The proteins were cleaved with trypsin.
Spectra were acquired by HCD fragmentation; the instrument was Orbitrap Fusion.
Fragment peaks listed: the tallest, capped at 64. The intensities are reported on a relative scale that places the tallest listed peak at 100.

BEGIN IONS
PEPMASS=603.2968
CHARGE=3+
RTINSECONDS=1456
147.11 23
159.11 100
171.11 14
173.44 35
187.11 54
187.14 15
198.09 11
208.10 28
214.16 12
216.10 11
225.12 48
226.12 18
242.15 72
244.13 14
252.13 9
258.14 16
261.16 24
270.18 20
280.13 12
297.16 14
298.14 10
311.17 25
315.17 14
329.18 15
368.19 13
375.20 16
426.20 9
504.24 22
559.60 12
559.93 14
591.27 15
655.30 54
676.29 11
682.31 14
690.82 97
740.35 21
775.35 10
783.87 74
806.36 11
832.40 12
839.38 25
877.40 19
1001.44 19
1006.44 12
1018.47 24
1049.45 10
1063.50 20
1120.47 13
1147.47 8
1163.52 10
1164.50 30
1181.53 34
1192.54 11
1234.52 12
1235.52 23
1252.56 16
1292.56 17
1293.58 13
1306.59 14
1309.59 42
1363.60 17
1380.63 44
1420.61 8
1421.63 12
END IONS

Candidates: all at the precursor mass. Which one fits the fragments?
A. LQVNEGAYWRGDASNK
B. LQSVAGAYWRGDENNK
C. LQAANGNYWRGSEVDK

B, which is LQSVAGAYWRGDENNK.

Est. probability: 0.99
Peaks accounted for: {"159.11": "int SV-CO", "690.82": "y(12) 2+", "783.87": "y(14) 2+", "242.15": "b(2)", "655.30": "y(11) 2+", "187.11": "int SV", "225.12": "b(2)-NH3", "1380.63": "y(12)", "1309.59": "y(11)", "1181.53": "y(9)", "1164.50": "y(9)-NH3", "839.38": "y(15)-NH3 2+", "311.17": "b(3)-H2O", "261.16": "y(2)", "1018.47": "y(8)", "147.11": "y(1)", "504.24": "y(4)", "740.35": "y(13) 2+", "1001.44": "y(8)-NH3", "1363.60": "y(12)-NH3", "1292.56": "y(11)-NH3", "375.20": "y(3)", "258.14": "int SVA", "591.27": "y(9) 2+", "329.18": "b(3)", "297.16": "int QSV-H2O", "315.17": "int QSV", "244.13": "y(2)-NH3", "171.11": "int VA", "682.31": "y(12)-NH3 2+", "832.40": "y(7)", "214.16": "a(2)", "216.10": "int QS", "198.09": "int QS-H2O", "676.29": "y(6)", "775.35": "y(14)-NH3 2+", "1163.52": "y(9)-H2O"}